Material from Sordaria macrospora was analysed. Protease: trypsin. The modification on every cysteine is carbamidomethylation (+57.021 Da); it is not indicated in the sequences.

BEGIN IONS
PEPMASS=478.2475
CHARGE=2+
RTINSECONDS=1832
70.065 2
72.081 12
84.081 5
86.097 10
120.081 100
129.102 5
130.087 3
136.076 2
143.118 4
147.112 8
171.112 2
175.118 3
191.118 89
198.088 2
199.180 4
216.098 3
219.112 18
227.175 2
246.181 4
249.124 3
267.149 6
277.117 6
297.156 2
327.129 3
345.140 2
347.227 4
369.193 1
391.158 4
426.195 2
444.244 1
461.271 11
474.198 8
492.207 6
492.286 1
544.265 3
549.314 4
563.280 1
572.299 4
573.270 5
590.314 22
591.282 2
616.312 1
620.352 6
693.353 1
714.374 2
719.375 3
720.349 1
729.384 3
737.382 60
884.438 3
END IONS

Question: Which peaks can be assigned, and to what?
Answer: 147.112 [y1 +K] | 246.181 [y2 +V] | 347.227 [y3 +T] | 461.271 [y4 +N] | 590.314 [y5 +E] | 737.382 [y6 +F] | 369.193 [y6(2+)] | 219.112 [b2 +AF] | 129.102 [y1-18] | 130.087 [y1-17] | 444.244 [y4-17] | 572.299 [y5-18] | 719.375 [y6-18] | 720.349 [y6-17] | 191.118 [a2] | 198.088 [internal NT-18] | 216.098 [internal NT] | 249.124 [internal FE-28] | 277.117 [internal FE] | 327.129 [internal ENT-18] | 345.140 [internal ENT] | 391.158 [internal FEN] | 492.207 [internal FENT] | 72.081 [Imm-V] | 84.081 [Imm-K-17] | 120.081 [Imm-F]

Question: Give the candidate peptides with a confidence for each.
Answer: AFFENTVK
Assignment confidence: confident, 99%